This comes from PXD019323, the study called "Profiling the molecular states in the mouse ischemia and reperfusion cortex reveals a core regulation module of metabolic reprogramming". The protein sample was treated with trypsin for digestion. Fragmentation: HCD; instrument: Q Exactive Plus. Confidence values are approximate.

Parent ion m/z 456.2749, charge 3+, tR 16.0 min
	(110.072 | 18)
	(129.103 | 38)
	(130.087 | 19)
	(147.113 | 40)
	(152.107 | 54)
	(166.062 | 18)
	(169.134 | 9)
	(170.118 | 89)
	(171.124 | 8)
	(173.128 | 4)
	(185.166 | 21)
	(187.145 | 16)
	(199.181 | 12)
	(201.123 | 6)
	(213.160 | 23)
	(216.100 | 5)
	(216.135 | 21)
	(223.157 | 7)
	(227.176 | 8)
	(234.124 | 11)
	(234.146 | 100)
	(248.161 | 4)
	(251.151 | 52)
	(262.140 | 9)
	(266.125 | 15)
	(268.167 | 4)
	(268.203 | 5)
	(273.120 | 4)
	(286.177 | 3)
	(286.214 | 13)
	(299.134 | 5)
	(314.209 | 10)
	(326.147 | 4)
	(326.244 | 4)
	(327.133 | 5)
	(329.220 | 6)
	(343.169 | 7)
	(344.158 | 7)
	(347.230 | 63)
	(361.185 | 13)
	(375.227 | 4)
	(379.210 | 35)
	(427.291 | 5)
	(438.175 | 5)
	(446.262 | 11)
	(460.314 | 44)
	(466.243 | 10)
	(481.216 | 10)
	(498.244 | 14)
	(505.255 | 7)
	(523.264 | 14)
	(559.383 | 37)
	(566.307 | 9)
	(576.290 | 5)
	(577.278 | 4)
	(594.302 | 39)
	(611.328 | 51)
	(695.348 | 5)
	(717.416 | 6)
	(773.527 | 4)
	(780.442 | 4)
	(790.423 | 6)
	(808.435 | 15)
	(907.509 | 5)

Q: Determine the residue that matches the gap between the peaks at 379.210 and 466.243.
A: The difference is 87.033, which corresponds to serine (S), residue mass 87.032.

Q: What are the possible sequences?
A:
  IHQSGAK(+86.04)VILSK (confidence 90%)

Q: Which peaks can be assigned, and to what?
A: 110.072 [imm. H]; 129.103 [y(1)-H2O]; 130.087 [y(1)-NH3]; 147.113 [y(1)]; 173.128 [int. LS-CO]; 185.166 [int. VI-CO]; 199.181 [int. IL-CO]; 201.123 [int. LS]; 213.160 [int. VI]; 216.100 [int. QS]; 216.135 [y(2)-H2O]; 223.157 [a(2)]; 227.176 [int. IL]; 234.146 [y(2)]; 251.151 [b(2)]; 266.125 [int. HQ]; 273.120 [int. QSG]; 286.177 [int. AK(+86.04)]; 286.214 [int. K(+86.04)V-CO]; 314.209 [int. K(+86.04)V]; 326.244 [int. VIL]; 329.220 [y(3)-H2O]; 344.158 [int. QSGA]; 347.230 [y(3)]; 379.210 [b(3)]; 427.291 [int. K(+86.04)VI]; 460.314 [y(4)]; 466.243 [b(4)]; 505.255 [b(5)-H2O]; 523.264 [b(5)]; 559.383 [y(5)]; 566.307 [a(6)]; 576.290 [b(6)-H2O]; 577.278 [b(6)-NH3]; 594.302 [b(6)]; 780.442 [a(7)]; 790.423 [b(7)-H2O]; 808.435 [b(7)]; 907.509 [b(8)]

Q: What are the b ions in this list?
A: b2, b3, b4, b5, b6, b7 and b8.

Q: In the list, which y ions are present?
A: y1, y2, y3, y4 and y5.

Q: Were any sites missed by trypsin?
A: Zero missed sites.